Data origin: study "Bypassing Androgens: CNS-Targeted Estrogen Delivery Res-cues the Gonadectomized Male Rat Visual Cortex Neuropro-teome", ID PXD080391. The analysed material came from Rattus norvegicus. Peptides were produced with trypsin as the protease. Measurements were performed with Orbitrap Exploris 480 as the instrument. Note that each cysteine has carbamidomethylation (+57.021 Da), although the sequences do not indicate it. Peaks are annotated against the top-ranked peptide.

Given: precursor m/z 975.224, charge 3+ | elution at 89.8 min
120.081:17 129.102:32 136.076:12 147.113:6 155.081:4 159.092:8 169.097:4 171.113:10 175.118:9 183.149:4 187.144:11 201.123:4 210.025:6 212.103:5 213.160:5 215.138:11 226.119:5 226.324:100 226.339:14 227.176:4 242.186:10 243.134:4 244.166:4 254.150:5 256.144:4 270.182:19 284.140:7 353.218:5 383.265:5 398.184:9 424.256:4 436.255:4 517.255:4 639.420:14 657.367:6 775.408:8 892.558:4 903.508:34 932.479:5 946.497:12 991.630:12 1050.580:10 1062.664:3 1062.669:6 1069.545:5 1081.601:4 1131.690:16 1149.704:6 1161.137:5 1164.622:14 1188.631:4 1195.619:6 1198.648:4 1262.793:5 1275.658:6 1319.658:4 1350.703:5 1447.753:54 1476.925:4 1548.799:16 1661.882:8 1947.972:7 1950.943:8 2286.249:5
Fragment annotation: 147.113 is y1; 903.508 is y8; 1050.580 is y9; 1164.622 is y10; 1350.703 is y11; 1447.753 is y12; 1548.799 is y13; 1661.882 is y14; 171.113 is b2; 270.182 is b3; 383.265 is b4; 639.420 is b6; 892.558 is b9; 991.630 is b10; 1062.669 is b11; 1149.704 is b12; 1262.793 is b13; 1476.925 is b15; 129.102 is y1-H2O; 1198.648 is y22-NH3++; 1131.690 is b12-H2O; 242.186 is a3; 187.144 is IT-CO internal; 201.123 is SI internal; 213.160 is LV internal; 215.138 is IT internal; 226.119 is QP internal; 227.176 is II internal; 254.150 is PVG internal; 256.144 is PW-CO internal; 284.140 is PW internal; 353.218 is PVGV internal; 398.184 is PWN internal; 424.256 is PVGVA internal; 120.081 is immonium F; 159.092 is immonium W
Leading candidate: GLVLKQPVGVASIITPWNFPSAMITRK
Reliability: 99%
Modified residues: none | Theoretical neutral mass: 2922.6517 Da | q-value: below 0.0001 | Neutral mass: 2922.650 Da | Order not fixed by the main ion series: G1-L2, K5-Q6, P7-G9, P20-R26